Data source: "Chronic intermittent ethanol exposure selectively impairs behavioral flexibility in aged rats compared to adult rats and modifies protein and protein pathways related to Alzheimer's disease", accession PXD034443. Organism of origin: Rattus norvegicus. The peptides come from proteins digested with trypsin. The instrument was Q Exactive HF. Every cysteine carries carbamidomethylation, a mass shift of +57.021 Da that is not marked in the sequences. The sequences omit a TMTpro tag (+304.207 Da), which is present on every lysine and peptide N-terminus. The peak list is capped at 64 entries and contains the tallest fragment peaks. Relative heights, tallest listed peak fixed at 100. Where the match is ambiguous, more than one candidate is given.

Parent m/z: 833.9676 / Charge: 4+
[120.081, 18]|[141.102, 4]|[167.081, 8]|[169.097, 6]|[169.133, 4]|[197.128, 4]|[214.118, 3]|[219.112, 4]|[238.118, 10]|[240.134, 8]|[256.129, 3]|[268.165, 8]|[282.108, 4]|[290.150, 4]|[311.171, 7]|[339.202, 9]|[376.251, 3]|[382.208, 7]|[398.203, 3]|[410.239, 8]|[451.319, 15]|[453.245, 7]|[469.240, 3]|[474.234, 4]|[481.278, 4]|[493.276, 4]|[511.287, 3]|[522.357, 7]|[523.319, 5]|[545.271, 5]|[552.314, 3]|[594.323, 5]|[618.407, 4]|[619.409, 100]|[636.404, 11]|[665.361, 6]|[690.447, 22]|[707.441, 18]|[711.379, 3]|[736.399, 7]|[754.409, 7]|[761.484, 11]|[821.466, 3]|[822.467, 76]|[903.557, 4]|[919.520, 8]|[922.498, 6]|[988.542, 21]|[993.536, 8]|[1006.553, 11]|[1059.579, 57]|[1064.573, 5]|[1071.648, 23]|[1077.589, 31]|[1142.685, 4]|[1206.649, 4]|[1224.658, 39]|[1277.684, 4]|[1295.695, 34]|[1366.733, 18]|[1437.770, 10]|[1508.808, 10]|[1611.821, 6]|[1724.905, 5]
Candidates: {"AFLADPSAFAAAAPVAAATTAAPAAAAAPAK": "99%"}
Elemental formula: C140[13C]14H244N34[15N]4O43; Theoretical neutral mass: 3331.8426 Da; Share of listed intensity explained: 88%; Backbone bonds with an ion: 21 of 30; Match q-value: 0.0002; Measured neutral mass: 3331.841 Da; Order taken from the database: P14-A21, P23-A24
What each peak is:
mz,ion
120.081,Imm-F
141.102,internal AP-CO
169.097,internal AP
169.133,internal PV-CO
197.128,internal PV
214.118,internal AAA
219.112,internal AF
238.118,internal PSA-H2O
240.134,internal AAP
256.129,internal PSA
268.165,internal APV
290.150,internal AFA
311.171,internal AAAP
339.202,internal AAPV
376.251,b1
382.208,internal PAAAA
410.239,internal PVAAA
451.319,y1
453.245,internal PAAAAA
474.234,internal PSAFA
511.287,internal PVAAAT
522.357,y2
523.319,b2
545.271,internal PSAFAA
619.409,y3
636.404,b3
690.447,y4
707.441,b4
761.484,y5
822.467,b5
903.557,y7
919.520,b6
988.542,b7-H2O
1006.553,b7
1059.579,b8-H2O
1071.648,y9
1077.589,b8
1142.685,y10
1206.649,b9-H2O
1224.658,b9
1277.684,b10-H2O
1295.695,b10
1366.733,b11
1437.770,b12
1508.808,b13